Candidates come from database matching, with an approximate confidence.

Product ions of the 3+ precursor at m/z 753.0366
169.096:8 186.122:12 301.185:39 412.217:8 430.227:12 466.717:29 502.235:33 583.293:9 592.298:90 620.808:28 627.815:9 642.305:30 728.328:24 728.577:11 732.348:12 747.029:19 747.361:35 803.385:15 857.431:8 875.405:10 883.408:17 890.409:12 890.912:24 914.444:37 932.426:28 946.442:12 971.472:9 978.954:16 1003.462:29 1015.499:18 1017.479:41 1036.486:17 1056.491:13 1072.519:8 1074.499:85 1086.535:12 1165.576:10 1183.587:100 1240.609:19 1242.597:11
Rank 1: [Carbamidomethyl]-KGEGTTTAEAAPATGSKPDEPGK
Estimated confidence: toss-up, 60%
Other possibilities: K[Carbamidomethyl]GEGTTTAEAAPATGSKPDEPGK, long shot, 15%
These differ only in where the modification sits.
Fragment ions under the best match: 169.096 -> internal AP, 186.122 -> b1+, 301.185 -> y3+, 412.217 -> y4-H2O+, 430.227 -> y4+, 466.717 -> b9++, 502.235 -> b10++, 583.293 -> y12-H2O++, 592.298 -> y12++, 627.815 -> y13++, 642.305 -> y6+, 732.348 -> b7+, 747.029 -> precursor-H2O+++, 747.361 -> precursor-NH3+++, 803.385 -> b8+, 857.431 -> y8+, 914.444 -> y9+, 932.426 -> b9+, 978.954 -> b20++, 1003.462 -> b10+, 1015.499 -> y10+, 1036.486 -> y22++, 1056.491 -> b11-H2O+, 1074.499 -> b11+, 1086.535 -> y11+, 1165.576 -> y12-H2O+, 1183.587 -> y12+, 1242.597 -> b13+

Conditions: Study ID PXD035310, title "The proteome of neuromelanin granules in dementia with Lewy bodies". Taxon: Homo sapiens. Digestion was done with trypsin. Setup: Orbitrap Fusion Lumos, HCD.